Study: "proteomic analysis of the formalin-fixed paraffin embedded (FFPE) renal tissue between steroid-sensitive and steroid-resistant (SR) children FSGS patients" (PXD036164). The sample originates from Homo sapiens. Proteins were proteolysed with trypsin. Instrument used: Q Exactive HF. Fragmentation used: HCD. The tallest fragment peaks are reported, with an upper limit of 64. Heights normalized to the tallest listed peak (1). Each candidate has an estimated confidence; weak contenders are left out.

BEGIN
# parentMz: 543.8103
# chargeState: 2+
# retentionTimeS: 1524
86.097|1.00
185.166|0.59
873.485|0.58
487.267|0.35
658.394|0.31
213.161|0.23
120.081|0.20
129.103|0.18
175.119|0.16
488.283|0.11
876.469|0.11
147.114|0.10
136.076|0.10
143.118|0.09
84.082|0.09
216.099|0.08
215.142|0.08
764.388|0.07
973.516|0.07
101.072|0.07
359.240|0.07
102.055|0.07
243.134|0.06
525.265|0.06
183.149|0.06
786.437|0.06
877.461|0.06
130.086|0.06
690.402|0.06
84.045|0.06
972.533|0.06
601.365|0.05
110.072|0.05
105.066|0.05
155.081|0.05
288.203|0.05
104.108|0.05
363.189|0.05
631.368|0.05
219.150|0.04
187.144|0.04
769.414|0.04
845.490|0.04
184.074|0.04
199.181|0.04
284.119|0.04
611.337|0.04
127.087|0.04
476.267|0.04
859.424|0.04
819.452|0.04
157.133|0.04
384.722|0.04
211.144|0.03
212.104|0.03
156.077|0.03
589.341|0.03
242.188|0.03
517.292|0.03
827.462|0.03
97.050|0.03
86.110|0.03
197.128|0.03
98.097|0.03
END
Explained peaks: 147.114 -> y1 +K, 363.189 -> y3 +TD, 476.267 -> y4 +I, 690.402 -> y6 +TL, 819.452 -> y7 +E, 876.469 -> y8 +G, 973.516 -> y9 +P, 487.267 -> y9^2, 211.144 -> b2 +LP, 611.337 -> b6, 129.103 -> y1-H2O, 130.086 -> y1-NH3, 859.424 -> y8-NH3, 183.149 -> a2, 84.045 -> imm E-H2O, 84.082 -> imm K-NH3, 86.097 -> imm L/I, 102.055 -> imm E
Peptide candidates:
* LPGETLITDK | 99%
Mods: none
Share of listed intensity explained: 37%
Taxon: Homo sapiens
Precursor neutral mass: 1085.606 Da
Residues whose order the peaks leave open: T5-L6, T8-D9
Further peaks fit a co-eluting peptide: LVSQGLEALR [z=2] - 175.119 -> y1, 213.161 -> b2, 288.203 -> y2, 359.240 -> y3, 488.283 -> y4, 601.365 -> y5, 873.485 -> y8